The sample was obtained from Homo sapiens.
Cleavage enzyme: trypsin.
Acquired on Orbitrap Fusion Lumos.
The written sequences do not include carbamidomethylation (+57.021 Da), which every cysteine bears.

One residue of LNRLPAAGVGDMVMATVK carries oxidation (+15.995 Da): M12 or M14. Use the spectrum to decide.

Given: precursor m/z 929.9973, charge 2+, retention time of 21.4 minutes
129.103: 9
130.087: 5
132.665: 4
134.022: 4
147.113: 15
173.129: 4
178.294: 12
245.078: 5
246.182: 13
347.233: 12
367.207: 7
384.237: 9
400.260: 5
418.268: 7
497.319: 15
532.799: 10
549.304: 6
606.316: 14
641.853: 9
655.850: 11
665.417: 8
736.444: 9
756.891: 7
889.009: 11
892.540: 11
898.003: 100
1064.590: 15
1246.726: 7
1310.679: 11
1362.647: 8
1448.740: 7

Fits M12, not M14: y5 at 549.304, b12 2+ at 606.316 and b13 2+ at 655.850. The location is M12: LNRLPAAGVGDM[+15.9949]VMATVK.

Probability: 99%
Ion assignments: {"y1-H2O": 129.103, "y1-NH3": 130.087, "y1": 147.113, "y2": 246.182, "y3": 347.233, "b3-NH3": 367.207, "b3": 384.237, "y4-H2O": 400.260, "y4": 418.268, "b4": 497.319, "b11 2+": 532.799, "y5": 549.304, "b12 2+": 606.316, "b13 2+": 655.850, "b6": 665.417, "b7": 736.444, "b15 2+": 756.891, "b9": 892.540, "parent-CH4SO 2+": 898.003, "b11": 1064.590}